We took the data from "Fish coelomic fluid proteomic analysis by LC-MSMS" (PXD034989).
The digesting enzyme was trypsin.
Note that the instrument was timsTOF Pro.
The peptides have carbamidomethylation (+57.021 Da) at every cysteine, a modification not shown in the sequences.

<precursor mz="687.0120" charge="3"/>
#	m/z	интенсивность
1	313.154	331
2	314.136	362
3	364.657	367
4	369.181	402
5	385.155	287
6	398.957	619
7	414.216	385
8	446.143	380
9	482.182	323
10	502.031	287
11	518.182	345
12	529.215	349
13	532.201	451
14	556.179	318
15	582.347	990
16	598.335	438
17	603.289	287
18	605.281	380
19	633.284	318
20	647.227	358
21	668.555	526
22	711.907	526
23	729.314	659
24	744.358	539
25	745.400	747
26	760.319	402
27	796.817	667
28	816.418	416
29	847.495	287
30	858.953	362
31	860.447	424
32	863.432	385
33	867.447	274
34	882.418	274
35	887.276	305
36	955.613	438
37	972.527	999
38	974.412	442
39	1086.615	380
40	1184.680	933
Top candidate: DLDPDTAM[Oxidation]VLINYIFFR
Assignment confidence: 90%
Other candidates: none found
Formula: C95H143N21O28S
Calculated mass: 2058.0132 Da
Precursor mass error: +0.5 ppm
Intensity explained: 19%
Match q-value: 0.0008
Observed mass: 2058.014 Da
Ions assigned: internal PDT at 314.136 | y5 at 745.400 | y7 at 972.527 | b9 at 974.412 | y9 at 1184.680